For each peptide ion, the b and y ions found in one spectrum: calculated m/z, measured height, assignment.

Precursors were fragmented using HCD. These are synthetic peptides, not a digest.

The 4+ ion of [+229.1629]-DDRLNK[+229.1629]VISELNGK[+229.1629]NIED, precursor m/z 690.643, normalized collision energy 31
mz:1018.537 ab:167 [y7]
mz:904.494 ab:167 [y6]
mz:833.162 ab:333 [b16+++]
mz:814.972 ab:333 [b10++]
mz:805.792 ab:167 [y17+++]
mz:795.467 ab:833 [b15+++]
mz:757.453 ab:500 [b14+++]
mz:619.360 ab:1000 [b12+++]
mz:581.345 ab:667 [b11+++]
mz:543.651 ab:667 [b10+++]
mz:345.197 ab:333 [b1]
mz:263.087 ab:167 [y2]

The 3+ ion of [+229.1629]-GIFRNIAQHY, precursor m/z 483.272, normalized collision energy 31
mz:1129.668 ab:50 [b8]
mz:1001.609 ab:50 [b7]
mz:633.867 ab:120 [b9++]
mz:565.338 ab:1000 [b8++]
mz:547.344 ab:20 [b3]
mz:518.236 ab:20 [y4]
mz:501.308 ab:230 [b7++]
mz:465.790 ab:60 [b6++]
mz:409.248 ab:40 [b5++]
mz:400.276 ab:30 [b2]
mz:352.226 ab:30 [b4++]
mz:319.140 ab:100 [y2]
mz:182.081 ab:60 [y1]

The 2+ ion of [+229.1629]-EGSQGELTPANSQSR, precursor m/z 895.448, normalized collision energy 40
mz:1431.682 ab:210 [y14]
mz:1374.661 ab:50 [y13]
mz:1313.653 ab:30 [b11]
mz:1287.629 ab:50 [y12]
mz:1199.611 ab:40 [b10]
mz:1159.570 ab:190 [y11]
mz:1128.573 ab:10 [b9]
mz:1102.549 ab:60 [y10]
mz:1031.521 ab:340 [b8]
mz:973.506 ab:250 [y9]
mz:930.473 ab:440 [b7]
mz:860.422 ab:170 [y8]
mz:817.389 ab:1000 [b6]
mz:759.374 ab:640 [y7]
mz:688.346 ab:310 [b5]
mz:662.322 ab:60 [y6]
mz:631.325 ab:330 [b4]
mz:591.284 ab:120 [y5]
mz:503.266 ab:330 [b3]
mz:477.242 ab:180 [y4]
mz:416.234 ab:280 [b2]
mz:390.210 ab:100 [y3]
mz:359.213 ab:570 [b1]
mz:262.151 ab:130 [y2]
mz:175.119 ab:430 [y1]

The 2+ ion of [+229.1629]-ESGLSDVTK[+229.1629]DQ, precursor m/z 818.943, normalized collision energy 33
mz:1278.674 ab:175 [y10]
mz:1191.642 ab:50 [y9]
mz:1134.620 ab:50 [y8]
mz:1021.536 ab:125 [y7]
mz:1018.525 ab:50 [b8]
mz:934.504 ab:75 [y6]
mz:917.478 ab:125 [b7]
mz:745.909 ab:1000 [b10++]
mz:720.409 ab:125 [y4]
mz:703.382 ab:50 [b5]
mz:688.395 ab:150 [b9++]
mz:619.361 ab:75 [y3]
mz:616.350 ab:125 [b4]
mz:503.266 ab:75 [b3]
mz:446.245 ab:75 [b2]
mz:359.213 ab:225 [b1]

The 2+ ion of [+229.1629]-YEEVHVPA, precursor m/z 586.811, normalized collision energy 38
mz:986.514 ab:40 [b6]
mz:887.446 ab:280 [b5]
mz:750.387 ab:1000 [b4]
mz:651.319 ab:410 [b3]
mz:522.276 ab:50 [b2]
mz:493.761 ab:10 [b6++]
mz:444.227 ab:360 [b5++]
mz:393.234 ab:30 [b1]
mz:286.176 ab:30 [y3]
mz:187.108 ab:610 [y2]

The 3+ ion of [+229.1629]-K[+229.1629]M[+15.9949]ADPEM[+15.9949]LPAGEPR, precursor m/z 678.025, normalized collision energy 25
mz:1112.541 ab:375 [y10]
mz:880.952 ab:188 [b12++]
mz:703.875 ab:62 [b8++]
mz:626.326 ab:62 [y6]
mz:460.767 ab:1000 [b4++]
mz:272.172 ab:250 [y2]

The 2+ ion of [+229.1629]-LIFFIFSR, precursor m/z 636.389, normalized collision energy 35
mz:1097.660 ab:170 [b7]
mz:1010.628 ab:210 [b6]
mz:929.524 ab:770 [y7]
mz:863.559 ab:590 [b5]
mz:816.440 ab:480 [y6]
mz:750.475 ab:950 [b4]
mz:669.372 ab:150 [y5]
mz:603.407 ab:500 [b3]
mz:522.303 ab:80 [y4]
mz:456.338 ab:380 [b2]
mz:409.219 ab:80 [y3]
mz:343.254 ab:660 [b1]
mz:262.151 ab:70 [y2]
mz:175.119 ab:1000 [y1]

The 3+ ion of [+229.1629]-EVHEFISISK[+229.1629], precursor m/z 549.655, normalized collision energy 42
mz:923.576 ab:10 [y6]
mz:871.451 ab:20 [b5]
mz:776.508 ab:50 [y5]
mz:724.383 ab:100 [b4]
mz:663.424 ab:250 [y4]
mz:595.340 ab:230 [b3]
mz:576.392 ab:100 [y3]
mz:463.308 ab:430 [y2]
mz:458.281 ab:530 [b2]
mz:436.229 ab:180 [b5++]
mz:376.276 ab:170 [y1]
mz:362.695 ab:930 [b4++]
mz:359.213 ab:240 [b1]
mz:298.174 ab:1000 [b3++]

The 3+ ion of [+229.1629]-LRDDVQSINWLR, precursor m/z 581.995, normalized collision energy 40
mz:1270.695 ab:70 [b9]
mz:1245.622 ab:30 [y10]
mz:1156.652 ab:20 [b8]
mz:1130.595 ab:40 [y9]
mz:1043.568 ab:50 [b7]
mz:1015.568 ab:210 [y8]
mz:956.536 ab:30 [b6]
mz:916.500 ab:130 [y7]
mz:828.478 ab:40 [b5]
mz:788.441 ab:270 [y6]
mz:729.409 ab:140 [b4]
mz:728.891 ab:20 [b10++]
mz:701.409 ab:110 [y5]
mz:635.851 ab:340 [b9++]
mz:614.382 ab:30 [b3]
mz:588.325 ab:250 [y4]
mz:578.830 ab:100 [b8++]
mz:522.288 ab:270 [b7++]
mz:508.288 ab:150 [y8++]
mz:499.355 ab:10 [b2]
mz:478.772 ab:190 [b6++]
mz:474.282 ab:100 [y3]
mz:414.742 ab:60 [b5++]
mz:365.208 ab:1000 [b4++]
mz:343.254 ab:70 [b1]
mz:307.695 ab:260 [b3++]
mz:288.203 ab:80 [y2]
mz:250.181 ab:80 [b2++]
mz:175.119 ab:570 [y1]

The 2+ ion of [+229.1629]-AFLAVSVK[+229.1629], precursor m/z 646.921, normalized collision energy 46
mz:845.566 ab:20 [y6]
mz:818.497 ab:50 [b6]
mz:732.482 ab:90 [y5]
mz:731.465 ab:100 [b5]
mz:661.445 ab:80 [y4]
mz:632.397 ab:470 [b4]
mz:562.376 ab:380 [y3]
mz:561.360 ab:600 [b3]
mz:475.344 ab:130 [y2]
mz:448.276 ab:870 [b2]
mz:376.276 ab:370 [y1]
mz:301.207 ab:1000 [b1]

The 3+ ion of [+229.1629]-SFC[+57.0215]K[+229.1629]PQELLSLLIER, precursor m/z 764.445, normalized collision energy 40
mz:1335.713 ab:20 [b7]
mz:1310.768 ab:760 [y11]
mz:1213.715 ab:90 [y10]
mz:1085.656 ab:150 [y9]
mz:1059.108 ab:110 [b14++]
mz:988.066 ab:70 [y14++]
mz:981.559 ab:70 [b4]
mz:956.614 ab:310 [y8]
mz:938.044 ab:50 [b12++]
mz:914.532 ab:80 [y13++]
mz:881.502 ab:130 [b11++]
mz:843.530 ab:240 [y7]
mz:834.516 ab:80 [y12++]
mz:824.960 ab:630 [b10++]
mz:781.444 ab:530 [b9++]
mz:730.446 ab:290 [y6]
mz:724.902 ab:670 [b8++]
mz:668.360 ab:1000 [b7++]
mz:643.414 ab:90 [y5]
mz:624.301 ab:250 [b3]
mz:603.839 ab:250 [b6++]
mz:539.810 ab:30 [b5++]
mz:530.330 ab:120 [y4]
mz:491.283 ab:540 [b4++]
mz:464.271 ab:180 [b2]
mz:417.246 ab:100 [y3]
mz:317.202 ab:310 [b1]
mz:304.162 ab:110 [y2]
mz:175.119 ab:940 [y1]

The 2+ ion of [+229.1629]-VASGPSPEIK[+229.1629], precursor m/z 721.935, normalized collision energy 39
mz:1114.631 ab:250 [y9]
mz:1067.593 ab:120 [b9]
mz:1043.593 ab:260 [y8]
mz:956.561 ab:230 [y7]
mz:954.509 ab:260 [b8]
mz:899.540 ab:280 [y6]
mz:802.487 ab:120 [y5]
mz:728.414 ab:360 [b6]
mz:715.455 ab:890 [y4]
mz:618.402 ab:60 [y3]
mz:544.329 ab:410 [b4]
mz:489.360 ab:580 [y2]
mz:487.308 ab:570 [b3]
mz:400.276 ab:650 [b2]
mz:376.276 ab:940 [y1]
mz:329.239 ab:1000 [b1]

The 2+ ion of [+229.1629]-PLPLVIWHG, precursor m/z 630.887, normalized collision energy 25
mz:1048.676 ab:680 [b7]
mz:862.596 ab:810 [b6]
mz:749.512 ab:410 [b5]
mz:650.444 ab:90 [b4]
mz:593.371 ab:580 [b8++]
mz:440.307 ab:120 [b2]
mz:399.178 ab:270 [y3]
mz:213.098 ab:1000 [y2]

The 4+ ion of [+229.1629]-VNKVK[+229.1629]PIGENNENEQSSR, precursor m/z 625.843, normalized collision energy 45
mz:1473.656 ab:20 [y13]
mz:1263.520 ab:30 [y11]
mz:1077.456 ab:30 [y9]
mz:1027.703 ab:40 [b5]
mz:963.413 ab:50 [y8]
mz:849.370 ab:140 [y7]
mz:826.498 ab:40 [b11++]
mz:769.477 ab:110 [b10++]
mz:720.327 ab:520 [y6]
mz:712.456 ab:120 [b9++]
mz:670.445 ab:220 [b4]
mz:647.934 ab:70 [b8++]
mz:619.423 ab:140 [b7++]
mz:606.284 ab:280 [y5]
mz:571.377 ab:350 [b3]
mz:562.881 ab:90 [b6++]
mz:514.355 ab:1000 [b5++]
mz:477.242 ab:390 [y4]
mz:375.590 ab:10 [b6+++]
mz:349.183 ab:370 [y3]
mz:286.192 ab:110 [b3++]
mz:262.151 ab:190 [y2]
mz:175.119 ab:340 [y1]